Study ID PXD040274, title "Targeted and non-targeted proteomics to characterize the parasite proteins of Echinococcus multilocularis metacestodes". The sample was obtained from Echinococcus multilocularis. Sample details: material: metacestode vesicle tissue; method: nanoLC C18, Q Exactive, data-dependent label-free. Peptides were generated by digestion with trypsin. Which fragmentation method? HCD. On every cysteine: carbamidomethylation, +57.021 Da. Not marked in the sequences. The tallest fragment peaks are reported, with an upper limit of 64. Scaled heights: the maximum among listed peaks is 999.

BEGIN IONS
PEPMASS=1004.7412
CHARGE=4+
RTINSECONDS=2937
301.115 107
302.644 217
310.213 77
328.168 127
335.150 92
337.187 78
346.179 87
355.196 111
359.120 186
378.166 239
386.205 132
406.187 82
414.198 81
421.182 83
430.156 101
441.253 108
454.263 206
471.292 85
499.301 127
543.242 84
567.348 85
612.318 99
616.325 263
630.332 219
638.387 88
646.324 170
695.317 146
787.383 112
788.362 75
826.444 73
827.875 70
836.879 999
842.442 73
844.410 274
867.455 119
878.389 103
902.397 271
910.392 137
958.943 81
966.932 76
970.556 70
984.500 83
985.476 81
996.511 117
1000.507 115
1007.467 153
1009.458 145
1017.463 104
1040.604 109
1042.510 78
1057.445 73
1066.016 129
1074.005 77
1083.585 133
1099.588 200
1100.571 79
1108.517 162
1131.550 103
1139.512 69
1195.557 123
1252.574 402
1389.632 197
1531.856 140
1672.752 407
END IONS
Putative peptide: ALSGGLMPVSAVLANDEIMLTIM[Oxidation]PGEHGSTYGGNPLACR 0.35; or ALSGGLMPVSAVLANDEIM[Oxidation]LTIMPGEHGSTYGGNPLACR 0.35; or ALSGGLM[Oxidation]PVSAVLANDEIMLTIMPGEHGSTYGGNPLACR 0.30
The doubt is over which residue is modified.
Source protein: Ornithine aminotransferase (EmuJ_001032200, U6I0U1) | Neutral mass: 4014.936 Da
What each peak is under the best match:
335.15 → y2
406.19 → y3
616.33 → y5
787.38 → y7
844.41 → y8
1007.47 → y9
1108.52 → y10
1195.56 → y11
1252.57 → y12
1389.63 → y13
695.32 → y13++
788.36 → y15++
1672.75 → y16
836.88 → y16++
910.39 → y17++
966.93 → y18++
1017.46 → y19++
1074.01 → y20++
1139.51 → y21++
386.21 → b5
630.33 → b7
826.44 → b9
984.50 → b11
1083.59 → b12
414.20 → y8-NH3++
827.88 → y16-H2O++
612.32 → b7-H2O
301.12 → internal-AND
328.17 → internal-MPV
346.18 → internal-MLT
355.20 → internal-PVSA
359.12 → internal-NDE
421.18 → internal-PGEH
430.16 → internal-ANDE
441.25 → internal-LMPV
454.26 → internal-PVSAV
567.35 → internal-PVSAVL